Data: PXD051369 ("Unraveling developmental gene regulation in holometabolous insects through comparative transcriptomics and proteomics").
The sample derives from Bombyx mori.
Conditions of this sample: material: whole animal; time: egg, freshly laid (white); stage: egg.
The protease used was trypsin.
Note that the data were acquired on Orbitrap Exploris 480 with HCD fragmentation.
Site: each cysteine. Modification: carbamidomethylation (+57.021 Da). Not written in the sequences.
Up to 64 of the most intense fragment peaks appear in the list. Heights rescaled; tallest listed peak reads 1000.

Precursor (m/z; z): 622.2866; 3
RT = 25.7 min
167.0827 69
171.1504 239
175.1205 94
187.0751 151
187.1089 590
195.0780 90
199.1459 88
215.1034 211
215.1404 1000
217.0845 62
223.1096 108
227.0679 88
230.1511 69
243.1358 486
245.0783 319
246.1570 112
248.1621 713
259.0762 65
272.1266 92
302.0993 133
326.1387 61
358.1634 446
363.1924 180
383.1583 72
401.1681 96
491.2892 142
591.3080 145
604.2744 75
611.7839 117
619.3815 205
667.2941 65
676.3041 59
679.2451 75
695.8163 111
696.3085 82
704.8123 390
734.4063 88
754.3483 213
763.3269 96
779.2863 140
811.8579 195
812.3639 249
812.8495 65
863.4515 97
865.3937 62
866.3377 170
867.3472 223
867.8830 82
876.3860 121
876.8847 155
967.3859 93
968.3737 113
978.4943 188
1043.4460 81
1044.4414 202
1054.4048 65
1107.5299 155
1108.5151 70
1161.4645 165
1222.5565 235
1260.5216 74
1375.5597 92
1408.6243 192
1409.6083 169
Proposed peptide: IEDVGEDEDEDKKDTK, confident
Modified residues: none; Formula: C75H121N19O36; Precursor mass error: +8.5 ppm; Intensity explained: 71%; Bond coverage: 14 of 15; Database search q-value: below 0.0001; Measured neutral mass: 1863.838 Da
Labelled peaks: 187.0751 (int(GE)); 187.1089 (int(DV-CO)); 215.1034 (int(DV)); 215.1404 (a2); 217.0845 (int(DT)); 227.0679 (int(ED-H2O)); 230.1511 (y2-H2O); 243.1358 (b2); 245.0783 (int(ED)); 248.1621 (y2); 272.1266 (int(DVG)); 302.0993 (int(GED)); 358.1634 (b3); 363.1924 (y3); 401.1681 (int(EDVG)); 491.2892 (y4); 611.7839 (y10 2+); 619.3815 (y5); 667.2941 (y11-H2O 2+); 676.3041 (y11 2+); 695.8163 (y12-H2O 2+); 696.3085 (y12-NH3 2+); 704.8123 (y12 2+); 734.4063 (y6); 754.3483 (y13 2+); 811.8579 (y14 2+); 812.3639 (y14 2+ iso1); 863.4515 (y7); 867.8830 (y15-NH3 2+); 876.3860 (y15 2+); 876.8847 (y15 2+ iso1); 978.4943 (y8); 1107.5299 (y9); 1222.5565 (y10); 1408.6243 (y12)